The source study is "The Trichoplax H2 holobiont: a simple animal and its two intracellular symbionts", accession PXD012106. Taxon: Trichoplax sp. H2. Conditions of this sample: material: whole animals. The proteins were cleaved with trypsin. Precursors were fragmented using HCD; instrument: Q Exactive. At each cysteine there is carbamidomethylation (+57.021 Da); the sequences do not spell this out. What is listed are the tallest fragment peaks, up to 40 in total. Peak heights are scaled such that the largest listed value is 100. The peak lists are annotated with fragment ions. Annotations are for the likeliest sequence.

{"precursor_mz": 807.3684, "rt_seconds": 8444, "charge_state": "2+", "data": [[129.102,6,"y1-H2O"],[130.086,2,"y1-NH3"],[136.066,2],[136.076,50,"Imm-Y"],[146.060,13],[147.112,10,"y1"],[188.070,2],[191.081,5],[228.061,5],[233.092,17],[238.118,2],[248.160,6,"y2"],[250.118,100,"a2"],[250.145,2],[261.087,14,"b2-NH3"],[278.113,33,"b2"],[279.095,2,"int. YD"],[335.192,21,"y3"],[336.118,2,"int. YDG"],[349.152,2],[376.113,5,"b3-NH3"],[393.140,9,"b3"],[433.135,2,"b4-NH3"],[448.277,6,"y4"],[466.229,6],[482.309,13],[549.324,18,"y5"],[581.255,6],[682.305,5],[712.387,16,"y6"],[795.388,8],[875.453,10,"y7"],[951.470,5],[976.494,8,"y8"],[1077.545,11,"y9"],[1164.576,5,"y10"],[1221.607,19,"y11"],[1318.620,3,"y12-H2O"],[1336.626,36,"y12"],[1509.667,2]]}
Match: NYDGSTTYYTISTK
Estimated probability: 99%
Modified residues: none | Theoretical neutral mass: 1612.7257 Da | Mass error: -2.1 ppm | Source protein: Aminopeptidase (TRIADDRAFT_63531, B3RHX6) | Residues: 180-193 | Precursor neutral mass: 1612.722 Da